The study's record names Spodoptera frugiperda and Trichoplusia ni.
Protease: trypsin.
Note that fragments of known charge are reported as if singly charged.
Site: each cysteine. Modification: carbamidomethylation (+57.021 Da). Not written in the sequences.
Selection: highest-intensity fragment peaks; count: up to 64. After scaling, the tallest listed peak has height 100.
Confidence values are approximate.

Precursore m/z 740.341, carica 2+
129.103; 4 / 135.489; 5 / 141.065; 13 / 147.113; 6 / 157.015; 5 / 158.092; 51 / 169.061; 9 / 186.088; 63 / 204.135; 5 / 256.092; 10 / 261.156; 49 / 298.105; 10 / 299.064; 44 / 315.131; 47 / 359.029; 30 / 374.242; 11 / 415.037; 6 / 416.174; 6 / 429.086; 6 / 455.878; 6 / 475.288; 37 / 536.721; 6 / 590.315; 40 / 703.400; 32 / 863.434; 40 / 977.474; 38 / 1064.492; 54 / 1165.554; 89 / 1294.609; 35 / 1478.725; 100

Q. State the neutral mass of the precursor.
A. 1478.667 Da, i.e. (m/z − 1.00728) × 2.

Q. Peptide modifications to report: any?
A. None to report.

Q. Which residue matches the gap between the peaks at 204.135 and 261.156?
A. It works out to 57.021, which fits glycine (G) (residue mass 57.021).

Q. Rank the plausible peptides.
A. NAETSNCLDTLGGK, confident

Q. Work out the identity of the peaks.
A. 147.113 y1; 204.135 y2; 261.156 y3; 374.242 y4; 475.288 y5; 590.315 y6; 703.400 y7; 863.434 y8; 977.474 y9; 1165.554 y11; 186.088 b2; 315.131 b3; 416.174 b4; 129.103 y1-H2O; 169.061 b2-NH3; 298.105 b3-NH3; 158.092 a2